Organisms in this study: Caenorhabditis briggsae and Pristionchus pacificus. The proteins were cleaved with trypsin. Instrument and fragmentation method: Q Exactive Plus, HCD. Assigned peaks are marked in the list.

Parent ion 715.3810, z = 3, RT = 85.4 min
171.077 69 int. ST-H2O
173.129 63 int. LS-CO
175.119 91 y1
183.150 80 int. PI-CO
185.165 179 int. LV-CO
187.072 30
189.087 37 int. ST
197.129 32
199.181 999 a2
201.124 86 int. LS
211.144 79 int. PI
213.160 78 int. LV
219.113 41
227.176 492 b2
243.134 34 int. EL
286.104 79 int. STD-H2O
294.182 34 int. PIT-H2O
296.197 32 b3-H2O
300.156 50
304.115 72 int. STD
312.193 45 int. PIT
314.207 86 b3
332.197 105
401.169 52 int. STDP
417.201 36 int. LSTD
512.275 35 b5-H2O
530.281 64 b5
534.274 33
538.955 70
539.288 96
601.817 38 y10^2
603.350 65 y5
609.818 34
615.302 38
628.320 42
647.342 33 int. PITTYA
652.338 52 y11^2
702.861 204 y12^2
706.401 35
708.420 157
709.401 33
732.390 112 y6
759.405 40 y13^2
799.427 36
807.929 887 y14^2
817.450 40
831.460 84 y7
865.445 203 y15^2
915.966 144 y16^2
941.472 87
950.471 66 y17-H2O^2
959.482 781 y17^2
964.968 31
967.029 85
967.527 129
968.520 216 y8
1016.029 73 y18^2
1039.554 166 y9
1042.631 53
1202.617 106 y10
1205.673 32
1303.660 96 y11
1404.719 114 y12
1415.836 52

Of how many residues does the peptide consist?
Length: 19 residues.

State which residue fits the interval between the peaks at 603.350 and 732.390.
Difference 129.040, in line with glutamate (E) (residue mass 129.043).

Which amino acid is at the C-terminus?
Arginine [R].

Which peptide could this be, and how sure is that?
LLSTDPITTYAHVESELVR
Probability correct: 99%

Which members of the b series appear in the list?
b2, b3 and b5.

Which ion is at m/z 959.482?
That peak, m/z 959.482, is y17^2: the last 17 residues (STDPITTYAHVESELVR), charge 2+.

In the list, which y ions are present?
y1, y5, y6, y7, y8, y9, y10, y11, y12, y13, y14, y15, y16, y17 and y18.

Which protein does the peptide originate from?
Uncharacterized protein (WBGene00305119, A0A8R1Z805, Pristionchus pacificus), residues 1010 to 1028.